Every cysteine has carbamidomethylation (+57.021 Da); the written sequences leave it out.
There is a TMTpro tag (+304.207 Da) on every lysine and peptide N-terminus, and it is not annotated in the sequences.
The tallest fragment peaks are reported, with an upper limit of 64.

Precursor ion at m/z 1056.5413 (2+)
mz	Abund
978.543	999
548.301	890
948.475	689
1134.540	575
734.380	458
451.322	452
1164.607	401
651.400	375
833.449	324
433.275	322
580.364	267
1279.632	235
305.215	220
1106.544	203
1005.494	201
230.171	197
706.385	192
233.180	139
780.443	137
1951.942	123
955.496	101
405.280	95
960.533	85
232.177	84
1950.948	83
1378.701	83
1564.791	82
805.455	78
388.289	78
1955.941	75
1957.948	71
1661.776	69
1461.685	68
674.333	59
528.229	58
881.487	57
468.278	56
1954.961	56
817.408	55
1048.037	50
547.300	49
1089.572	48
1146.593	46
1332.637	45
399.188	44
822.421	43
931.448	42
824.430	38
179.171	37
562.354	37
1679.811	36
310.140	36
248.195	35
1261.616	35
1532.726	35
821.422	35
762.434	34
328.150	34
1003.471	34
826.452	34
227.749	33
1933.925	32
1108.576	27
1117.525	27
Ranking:
- QDWVDGEPTEAEK	99%
Chemical formula: C80[13C]14H144N18[15N]4O32
Monoisotopic mass: 2111.0668 Da
Cleavages seen: 12 of 12
Species: Homo sapiens
Measured neutral mass: 2111.068 Da
Peak identities: intact tag 305.215 | internal EPT-H2O 310.140 | internal EPT 328.150 | internal PTEA 399.188 | a1 405.280 | b1 433.275 | y1 451.322 | internal PTEAE 528.229 | b2 548.301 | y2-H2O 562.354 | y2 580.364 | y3 651.400 | a3 706.385 | b3 734.380 | y4-H2O 762.434 | y4 780.443 | a4 805.455 | b4 833.449 | y5 881.487 | b5-NH3 931.448 | b5 948.475 | y6-H2O 960.533 | y6 978.543 | b6 1005.494 | precursor-NH3²⁺ 1048.037 | y7-H2O 1089.572 | a7 1106.544 | b7 1134.540 | y8-H2O 1146.593 | y8 1164.607 | y9-H2O 1261.616 | y9 1279.632 | b9 1332.637 | y10 1378.701 | b10 1461.685 | b11 1532.726 | y11 1564.791 | b12 1661.776 | y12 1679.811

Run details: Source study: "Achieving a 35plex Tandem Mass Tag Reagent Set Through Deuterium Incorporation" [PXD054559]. This sample is of Homo sapiens origin. Digest: trypsin. Fragmentation: HCD.